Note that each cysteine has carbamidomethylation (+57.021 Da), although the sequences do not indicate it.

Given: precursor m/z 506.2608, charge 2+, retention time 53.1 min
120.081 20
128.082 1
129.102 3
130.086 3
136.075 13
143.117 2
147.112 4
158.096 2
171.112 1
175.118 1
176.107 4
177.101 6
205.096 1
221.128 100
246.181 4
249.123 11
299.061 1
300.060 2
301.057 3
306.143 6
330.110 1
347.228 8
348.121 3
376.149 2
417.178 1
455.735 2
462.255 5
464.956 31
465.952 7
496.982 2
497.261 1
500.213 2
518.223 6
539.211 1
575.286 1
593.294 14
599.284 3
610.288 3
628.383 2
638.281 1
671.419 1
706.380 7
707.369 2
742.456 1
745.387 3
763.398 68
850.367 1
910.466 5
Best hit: TFGLMDTVK - 0.99
PTMs: none | Molecular formula: C45H74N10O14S | Calculated monoisotopic mass: 1010.5107 Da | Intensity explained: 75% | Bond coverage: 8 of 8 | Protein match: Glucocorticoid modulatory element-binding protein 1 (GMEB1, Q9Y692) | Species: Homo sapiens | Measured neutral mass: 1010.507 Da | Residues the ladder does not order: none
Interpreted peaks: 221.13 (a2), 763.40 (y7), 120.08 (immonium F), 593.29 (y5), 249.12 (b2), 347.23 (y3), 706.38 (y6), 306.14 (b3), 177.10 (FG-CO internal), 462.26 (y4), 910.47 (y8), 246.18 (y2), 147.11 (y1), 745.39 (y7-H2O), 129.10 (y1-H2O), 348.12 (MDT internal), 130.09 (y1-NH3), 143.12 (GL-CO internal), 455.74 (y8++), 205.10 (FG internal), 417.18 (GLMD internal), 171.11 (GL internal), 575.29 (y5-H2O), 330.11 (MDT-H2O internal)

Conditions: Sample source (organism): Homo sapiens. These are HCD spectra.